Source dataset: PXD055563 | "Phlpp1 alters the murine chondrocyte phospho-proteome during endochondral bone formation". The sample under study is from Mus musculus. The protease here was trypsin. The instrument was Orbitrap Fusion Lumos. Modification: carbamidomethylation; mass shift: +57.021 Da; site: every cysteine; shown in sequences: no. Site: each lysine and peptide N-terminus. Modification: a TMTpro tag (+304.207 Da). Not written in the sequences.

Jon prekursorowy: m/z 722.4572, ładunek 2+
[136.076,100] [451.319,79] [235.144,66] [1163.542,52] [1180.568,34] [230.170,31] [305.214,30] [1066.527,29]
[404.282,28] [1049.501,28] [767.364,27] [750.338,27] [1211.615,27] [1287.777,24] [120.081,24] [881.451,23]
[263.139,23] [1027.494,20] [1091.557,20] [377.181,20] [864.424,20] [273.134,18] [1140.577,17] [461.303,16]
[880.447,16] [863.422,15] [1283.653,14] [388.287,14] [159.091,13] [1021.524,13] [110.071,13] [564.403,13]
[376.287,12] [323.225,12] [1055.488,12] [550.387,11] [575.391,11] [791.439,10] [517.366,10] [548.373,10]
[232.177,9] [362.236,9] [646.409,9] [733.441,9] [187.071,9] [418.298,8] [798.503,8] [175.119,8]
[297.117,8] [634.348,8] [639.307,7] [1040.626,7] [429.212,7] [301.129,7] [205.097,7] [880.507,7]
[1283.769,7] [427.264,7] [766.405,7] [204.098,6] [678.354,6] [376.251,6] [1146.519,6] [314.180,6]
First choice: VIESFIK
Estimated confidence: 0.99
Modifications: only the fixed ones
Formula: C56[13C]14H116N10[15N]4O17
Error: +0.3 ppm
Matched intensity: 20%
Cleavages seen: 6 of 6
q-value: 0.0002
Protein: Retinoblastoma-associated protein (Rb1, P13405)
Location: 525-531
Organism: Mus musculus
Labelled peaks: 120.081: imm F, 305.214: cleaved tag, 376.287: a1+, 404.282: b1+, 451.319: y1+, 517.366: b2+, 564.403: y2+, 646.409: b3+, 733.441: b4+, 798.503: y4+, 880.507: b5+, 1040.626: y6+